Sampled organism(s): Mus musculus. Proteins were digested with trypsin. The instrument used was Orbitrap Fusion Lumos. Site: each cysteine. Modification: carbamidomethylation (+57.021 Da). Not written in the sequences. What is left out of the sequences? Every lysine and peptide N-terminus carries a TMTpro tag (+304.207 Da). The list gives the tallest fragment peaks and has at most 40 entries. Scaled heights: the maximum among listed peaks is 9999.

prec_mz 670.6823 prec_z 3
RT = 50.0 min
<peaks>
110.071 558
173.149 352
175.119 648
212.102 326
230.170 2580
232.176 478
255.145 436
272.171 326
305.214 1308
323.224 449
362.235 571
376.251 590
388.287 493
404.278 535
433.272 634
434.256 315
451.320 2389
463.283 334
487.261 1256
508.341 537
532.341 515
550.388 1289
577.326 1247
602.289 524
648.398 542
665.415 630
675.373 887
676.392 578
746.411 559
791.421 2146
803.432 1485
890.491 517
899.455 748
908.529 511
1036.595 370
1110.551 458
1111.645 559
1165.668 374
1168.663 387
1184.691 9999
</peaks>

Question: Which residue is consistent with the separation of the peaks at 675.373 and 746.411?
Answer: Taking the difference yields 71.038, in agreement with alanine (A), residue mass 71.037.

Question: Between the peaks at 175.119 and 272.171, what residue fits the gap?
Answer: The distance between the peaks is 97.052, which fits the residue mass of proline (P), 97.053.

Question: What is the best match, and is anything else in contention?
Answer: QAGGGAGPPNPSLN[Deamidated]GSAPR (near certain)

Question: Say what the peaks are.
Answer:
175.119	y1
255.145	y2-NH3
272.171	y2
305.214	whole tag
433.272	b1
487.261	y5
602.289	y6
675.373	b5
746.411	b6
803.432	b7
899.455	y9
1110.551	y11

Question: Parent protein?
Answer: SHC-transforming protein 1 (Shc1, P98083), residues 434 to 452.

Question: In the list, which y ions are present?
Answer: y1, y2, y5, y6, y9 and y11.

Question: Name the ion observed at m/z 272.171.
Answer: m/z 272.171 represents y2, namely the last 2 residues (PR), charge 1+.